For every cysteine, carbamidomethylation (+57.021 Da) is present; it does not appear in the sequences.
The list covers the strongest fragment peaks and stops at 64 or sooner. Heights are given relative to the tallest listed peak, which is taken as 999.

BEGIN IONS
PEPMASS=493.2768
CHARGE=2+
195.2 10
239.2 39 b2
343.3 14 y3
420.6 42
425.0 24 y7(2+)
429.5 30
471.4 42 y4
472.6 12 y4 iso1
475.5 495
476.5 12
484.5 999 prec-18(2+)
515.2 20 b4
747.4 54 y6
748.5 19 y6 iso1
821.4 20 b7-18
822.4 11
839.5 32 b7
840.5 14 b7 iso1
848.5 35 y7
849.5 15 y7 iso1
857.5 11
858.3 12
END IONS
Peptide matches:
* HTFEKPVK - 0.99
Monoisotopic mass: 984.5393 Da
Error: -0.2 ppm
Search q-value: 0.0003

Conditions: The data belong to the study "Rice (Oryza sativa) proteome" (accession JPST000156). The sample analysed here came from Oryza sativa. Sample details: material: undifferentiated cultured cells; extract: tryptic digest. Proteolysis was carried out with trypsin. The measurements were made on LTQ Orbitrap. Fragments were measured at unit resolution, so match them within 0.5 m/z.